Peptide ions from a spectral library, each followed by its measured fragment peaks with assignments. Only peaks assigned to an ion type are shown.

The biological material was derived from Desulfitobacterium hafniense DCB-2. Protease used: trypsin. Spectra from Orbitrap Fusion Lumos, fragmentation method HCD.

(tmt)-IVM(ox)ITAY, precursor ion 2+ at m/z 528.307
	136.076(28) [imm(Y)]
	182.082(33) [y1+]
	230.171(52) [tag ion]
	253.119(10) [y2+]
	315.261(21) [a1+]
	343.256(46) [b1+]
	414.330(7) [a2+]
	442.325(100) [b2+]
	525.363(25) [b3-CH4SO+]
	589.361(80) [b3+]
	638.447(7) [b4-CH4SO+]
	702.446(13) [b4+]
	739.495(6) [b5-CH4SO+]
Confidence: 0.99

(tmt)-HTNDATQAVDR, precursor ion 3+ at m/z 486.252
	101.071(6) [imm(Q)]
	110.072(6) [imm(H)]
	158.093(6) [y1-NH3+]
	175.120(56) [y1+]
	184.119(11) [b1++]
	200.104(4) [internal QA]
	212.104(5) [internal TQ-H2O]
	215.103(4) [internal VD]
	225.638(10) [b2-H2O++]
	230.114(13) [internal TQ]
	230.171(23) [tag ion]
	234.643(11) [b2++]
	273.120(18) [y2-NH3+]
	282.660(16) [b3-H2O++]
	285.654(4) [y5-H2O++]
	290.147(13) [y2+]
	291.665(23) [b3++]
	301.152(8) [internal ATQ]
	331.126(6) [internal TND]
	339.235(9) [a1+]
	340.173(17) [b4-H2O++]
	340.665(27) [b4-NH3++]
	349.178(100) [b4++]
	367.231(40) [b1+]
	372.189(6) [y3-NH3+]
	384.697(10) [b5++]
	389.215(22) [y3+]
	426.215(8) [b6-H2O++]
	450.267(5) [b2-H2O+]
	460.253(55) [y4+]
	468.279(14) [b2+]
	570.301(8) [y5-H2O+]
	571.285(24) [y5-NH3+]
	582.321(10) [b3+]
	588.311(33) [y5+]
	679.338(4) [b4-H2O+]
	689.359(36) [y6+]
	697.348(36) [b4+]
	760.395(9) [y7+]
	768.385(11) [b5+]
	851.422(6) [b6-H2O+]
	869.432(4) [b6+]
	875.422(8) [y8+]
Confidence: 0.99

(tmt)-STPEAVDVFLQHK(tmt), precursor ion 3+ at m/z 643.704
	101.071(8) [imm(Q)]
	102.055(7) [imm(E)]
	110.072(61) [imm(H)]
	120.081(32) [imm(F)]
	230.171(70) [tag ion]
	257.172(11) [y2++]
	286.141(10) [internal AVD]
	310.141(7) [internal TPE-H2O]
	317.204(8) [b1+]
	328.152(18) [internal TPE]
	376.277(100) [y1+]
	418.252(23) [b2+]
	513.337(42) [y2+]
	624.370(13) [y3-NH3+]
	641.396(21) [y3+]
	715.385(36) [b5+]
	754.481(13) [y4+]
	901.548(8) [y5+]
	929.481(72) [b7+]
	1028.549(19) [b8+]
Confidence: 0.99